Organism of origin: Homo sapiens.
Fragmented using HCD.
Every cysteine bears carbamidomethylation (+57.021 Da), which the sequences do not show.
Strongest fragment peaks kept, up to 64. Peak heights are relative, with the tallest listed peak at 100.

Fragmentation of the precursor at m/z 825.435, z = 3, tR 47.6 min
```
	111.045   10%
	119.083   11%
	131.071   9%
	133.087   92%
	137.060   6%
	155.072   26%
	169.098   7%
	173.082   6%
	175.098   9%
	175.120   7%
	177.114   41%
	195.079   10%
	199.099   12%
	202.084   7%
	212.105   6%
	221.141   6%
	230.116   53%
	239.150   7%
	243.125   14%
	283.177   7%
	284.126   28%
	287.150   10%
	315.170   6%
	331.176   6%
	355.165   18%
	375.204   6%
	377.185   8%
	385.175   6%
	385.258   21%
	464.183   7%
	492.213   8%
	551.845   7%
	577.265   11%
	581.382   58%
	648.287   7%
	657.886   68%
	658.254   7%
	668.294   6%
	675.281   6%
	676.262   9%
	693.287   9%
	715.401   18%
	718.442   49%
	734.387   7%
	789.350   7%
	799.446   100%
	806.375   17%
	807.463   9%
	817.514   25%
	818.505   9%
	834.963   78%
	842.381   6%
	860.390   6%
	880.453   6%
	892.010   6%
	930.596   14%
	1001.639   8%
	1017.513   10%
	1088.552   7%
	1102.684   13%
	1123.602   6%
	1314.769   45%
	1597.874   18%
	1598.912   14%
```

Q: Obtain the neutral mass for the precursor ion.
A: 2473.283 Da, which is the difference m/z − 1.00728 multiplied by 3.

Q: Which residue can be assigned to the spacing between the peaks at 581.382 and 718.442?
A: Gap: 137.060 | Match: histidine (H) | Residue mass: 137.059

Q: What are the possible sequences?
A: TQFDSNIAPADPDTAIVHPVPIR
Assignment confidence: confident

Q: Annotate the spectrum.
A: y1 175.120, y3 385.258, y5 581.382, y6 718.442, y7 817.514, y8 930.596, y9 1001.639, y10 1102.684, y10++ 551.845, y12 1314.769, y12++ 657.886, y13++ 715.401, y15 1597.874, y15++ 799.446, y16++ 834.963, b2 230.116, b3 377.185, b4 492.213, b6 693.287, b7 806.375, b2-H2O 212.105, b6-H2O 675.281, b6-NH3 676.262, b7-NH3 789.350, b8-NH3 860.390, internal-AP 169.098, internal-SN 202.084, internal-PAD 284.126, internal-SNI 315.170, internal-APAD 355.165, internal-PDTA 385.175, internal-FDSN 464.183

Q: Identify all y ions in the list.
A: y1, y3, y5, y6, y7, y8, y9, y10, y12, y13, y15 and y16.

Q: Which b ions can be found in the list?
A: b2, b3, b4, b6 and b7.

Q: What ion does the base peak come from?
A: m/z: 799.446 | Ion: y15++ | Description: the last 15 residues (PADPDTAIVHPVPIR), charge 2+

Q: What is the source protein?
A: RalBP1-associated Eps domain-containing protein 1 (REPS1, Q96D71), residues 435 to 457.